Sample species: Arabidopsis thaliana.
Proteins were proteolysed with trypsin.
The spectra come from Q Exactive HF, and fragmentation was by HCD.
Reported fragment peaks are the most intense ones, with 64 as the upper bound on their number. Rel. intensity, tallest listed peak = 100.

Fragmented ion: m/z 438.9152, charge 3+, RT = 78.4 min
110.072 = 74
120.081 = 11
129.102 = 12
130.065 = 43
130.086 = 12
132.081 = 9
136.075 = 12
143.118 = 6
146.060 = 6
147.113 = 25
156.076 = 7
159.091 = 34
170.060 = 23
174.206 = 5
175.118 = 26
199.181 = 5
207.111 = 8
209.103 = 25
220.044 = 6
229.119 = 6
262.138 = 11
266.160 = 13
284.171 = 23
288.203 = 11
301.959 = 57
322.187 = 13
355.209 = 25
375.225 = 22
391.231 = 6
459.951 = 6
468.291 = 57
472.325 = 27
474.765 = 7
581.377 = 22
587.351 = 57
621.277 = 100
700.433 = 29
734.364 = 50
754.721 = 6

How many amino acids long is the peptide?
It has 10 residues.

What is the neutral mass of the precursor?
1313.724 Da, i.e. (m/z − 1.00728) × 3.

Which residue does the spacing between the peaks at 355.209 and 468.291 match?
Delta = 113.082; match: leucine or isoleucine (L/I) (residue mass 113.084).

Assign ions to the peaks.
110.072 [H immonium]; 129.102 [y1-H2O]; 130.086 [y1-NH3]; 136.075 [Y immonium]; 147.113 [y1]; 159.091 [W immonium]; 209.103 [int AH]; 229.119 [int DL]; 266.160 [y2-H2O]; 284.171 [y2]; 322.187 [int IAH]; 355.209 [y3]; 468.291 [y4]; 581.377 [y5]; 621.277 [b4]; 734.364 [b5]

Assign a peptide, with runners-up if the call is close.
RWYDLLIAHK (high)